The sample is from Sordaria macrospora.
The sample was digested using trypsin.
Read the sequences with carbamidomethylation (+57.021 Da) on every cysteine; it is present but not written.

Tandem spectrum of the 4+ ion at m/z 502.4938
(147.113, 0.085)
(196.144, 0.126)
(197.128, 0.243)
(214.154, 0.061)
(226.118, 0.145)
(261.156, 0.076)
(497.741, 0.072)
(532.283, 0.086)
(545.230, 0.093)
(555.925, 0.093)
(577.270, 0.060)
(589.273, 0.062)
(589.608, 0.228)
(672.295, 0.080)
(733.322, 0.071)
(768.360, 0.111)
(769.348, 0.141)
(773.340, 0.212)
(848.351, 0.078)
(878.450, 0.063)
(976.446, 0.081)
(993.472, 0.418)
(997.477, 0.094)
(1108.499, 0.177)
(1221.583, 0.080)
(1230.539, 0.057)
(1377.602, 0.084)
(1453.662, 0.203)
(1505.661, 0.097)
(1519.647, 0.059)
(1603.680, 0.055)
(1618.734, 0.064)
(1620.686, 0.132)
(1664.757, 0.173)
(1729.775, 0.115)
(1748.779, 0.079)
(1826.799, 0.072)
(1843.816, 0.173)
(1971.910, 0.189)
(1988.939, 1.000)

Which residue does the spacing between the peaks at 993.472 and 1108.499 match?
A gap of 115.027 fits aspartate (D), residue mass 115.027.

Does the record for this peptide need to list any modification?
No, none to report.

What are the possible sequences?
QLTGRDDIDDRGEFQNK
Estimated probability: 99%

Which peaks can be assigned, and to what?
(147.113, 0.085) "y1"
(196.144, 0.126) "?"
(197.128, 0.243) "?"
(214.154, 0.061) "a2"
(226.118, 0.145) "?"
(261.156, 0.076) "y2"
(497.741, 0.072) "?"
(532.283, 0.086) "?"
(545.230, 0.093) "?"
(555.925, 0.093) "?"
(577.270, 0.060) "?"
(589.273, 0.062) "y15 3+"
(589.608, 0.228) "?"
(672.295, 0.080) "?"
(733.322, 0.071) "?"
(768.360, 0.111) "b7-H2O"
(769.348, 0.141) "b7-NH3"
(773.340, 0.212) "?"
(848.351, 0.078) "?"
(878.450, 0.063) "y7"
(976.446, 0.081) "y8-NH3"
(993.472, 0.418) "y8"
(997.477, 0.094) "?"
(1108.499, 0.177) "y9"
(1221.583, 0.080) "y10"
(1230.539, 0.057) "?"
(1377.602, 0.084) "?"
(1453.662, 0.203) "b13-H2O"
(1505.661, 0.097) "?"
(1519.647, 0.059) "?"
(1603.680, 0.055) "?"
(1618.734, 0.064) "b14"
(1620.686, 0.132) "?"
(1664.757, 0.173) "y14"
(1729.775, 0.115) "b15-NH3"
(1748.779, 0.079) "y15-NH3"
(1826.799, 0.072) "?"
(1843.816, 0.173) "b16-NH3"
(1971.910, 0.189) "?"
(1988.939, 1.000) "?"

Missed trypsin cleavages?
The missed-cleavage count is 2, with no cut after R5 and R11.